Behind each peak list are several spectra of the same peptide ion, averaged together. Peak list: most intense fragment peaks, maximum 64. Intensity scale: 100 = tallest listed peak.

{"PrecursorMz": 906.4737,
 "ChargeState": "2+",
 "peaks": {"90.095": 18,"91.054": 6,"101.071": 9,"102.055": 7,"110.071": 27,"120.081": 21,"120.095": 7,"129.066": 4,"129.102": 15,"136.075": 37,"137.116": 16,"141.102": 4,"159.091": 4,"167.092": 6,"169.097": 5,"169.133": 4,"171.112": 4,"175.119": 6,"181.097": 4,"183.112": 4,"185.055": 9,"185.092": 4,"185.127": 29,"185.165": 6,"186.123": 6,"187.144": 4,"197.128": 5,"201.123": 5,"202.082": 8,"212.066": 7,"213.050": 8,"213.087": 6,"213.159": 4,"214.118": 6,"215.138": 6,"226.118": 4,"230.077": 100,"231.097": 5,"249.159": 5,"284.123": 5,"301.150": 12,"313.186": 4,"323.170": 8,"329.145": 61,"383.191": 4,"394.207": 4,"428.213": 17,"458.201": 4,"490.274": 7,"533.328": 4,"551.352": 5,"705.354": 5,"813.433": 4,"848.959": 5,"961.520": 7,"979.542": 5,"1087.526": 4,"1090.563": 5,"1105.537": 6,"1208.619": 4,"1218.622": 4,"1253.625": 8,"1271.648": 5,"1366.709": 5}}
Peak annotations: 185.127 y1 +R[Label:13C(6)15N(4)]; 551.352 y4 +SLR[Label:13C(6)15N(4)]; 979.542 y8; 490.274 y8(2+); 1271.648 y10 +YE; 848.959 y14(2+); 230.077 b2 +DN; 329.145 b3 +V; 428.213 b4 +V; 1366.709 y11-H2O; 212.066 b2-H2O; 213.050 b2-NH3; 202.082 a2; 301.150 a3; 183.112 internal SL-H2O; 185.165 internal VI-CO; 186.123 internal NV-CO; 201.123 internal SL; 213.159 internal VI; 214.118 internal NV; 313.186 internal NVV; 102.055 Imm-E; 136.075 Imm-Y
Peptide matches:
1. DNVVIYEGELESLR[Label:13C(6)15N(4)]R[Label:13C(6)15N(4)] 99%
Molecular formula: C65[13C]12H126N14[15N]8O27; Share of listed intensity explained: 55%; Bonds covered: 8 of 14; Source protein: Translation initiation factor IF-2 (infB, P0A705); Position in protein: 833-847; Order not fixed by the main ion series: Y6-E7, G8-E11, S12-R14

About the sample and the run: The sample derives from Escherichia coli. Precursor fragmentation: HCD.